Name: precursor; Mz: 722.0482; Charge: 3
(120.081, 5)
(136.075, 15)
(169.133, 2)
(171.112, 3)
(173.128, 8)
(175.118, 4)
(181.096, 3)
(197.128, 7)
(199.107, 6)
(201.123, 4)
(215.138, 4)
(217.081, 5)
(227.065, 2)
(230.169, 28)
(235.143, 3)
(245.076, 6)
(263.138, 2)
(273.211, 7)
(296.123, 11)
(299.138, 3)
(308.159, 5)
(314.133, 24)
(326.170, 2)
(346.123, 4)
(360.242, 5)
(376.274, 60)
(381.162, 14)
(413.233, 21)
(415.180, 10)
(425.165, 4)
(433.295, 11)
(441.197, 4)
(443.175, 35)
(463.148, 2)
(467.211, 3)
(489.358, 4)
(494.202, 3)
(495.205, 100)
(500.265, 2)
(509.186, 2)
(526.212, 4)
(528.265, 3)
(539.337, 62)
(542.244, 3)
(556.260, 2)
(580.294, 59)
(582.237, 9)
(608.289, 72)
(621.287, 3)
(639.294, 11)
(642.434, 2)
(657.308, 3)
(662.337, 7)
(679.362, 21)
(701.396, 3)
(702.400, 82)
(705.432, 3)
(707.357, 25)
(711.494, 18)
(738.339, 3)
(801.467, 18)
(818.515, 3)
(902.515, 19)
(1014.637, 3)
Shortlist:
* [+229.1629]-C[+47.9847]NLVPTDEITVYYK[+229.1629]: good
Chemical formula: C91[13C]8H156N18[15N]2O31S
Precursor error: +2.4 ppm
Intensity explained: 81%
Species: Homo sapiens
Residues the ladder does not order: P5-I9
Matched peaks:
b2	495.205
y3	702.400
b3	608.289
y2	539.337
y1	376.274
a3	580.294
internal PTDE	443.175
whole tag	230.169
b4	707.357
internal PTD	314.133
a4	679.362
y5	902.515
y4	801.467
imm(Y)	136.075
b1	381.162
internal PTD-H2O	296.123
internal TV-CO	173.128
internal VP	197.128
internal PT	199.107
internal DE	245.076
internal TD	217.081
internal IT	215.138
internal TV	201.123
internal TDE	346.123
internal PTDEIT	657.308
internal PT-CO	171.112
internal VY-CO	235.143
a2	467.211
internal PT-H2O	181.096
internal PTDEI	556.260
internal VY	263.138
internal VP-CO	169.133
internal DE-H2O	227.065

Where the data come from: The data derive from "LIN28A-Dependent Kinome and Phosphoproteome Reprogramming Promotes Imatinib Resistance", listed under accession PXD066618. Source organism: Homo sapiens. Sample details: material: cells; medium: IMDM with GlutaMAX and 10% fetal bovine serum; extract: pSer/pThr phosphopeptides (Ti4+-IMAC). Proteins were subjected to digestion with trypsin. Note that the data were acquired on Q Exactive Plus with HCD fragmentation.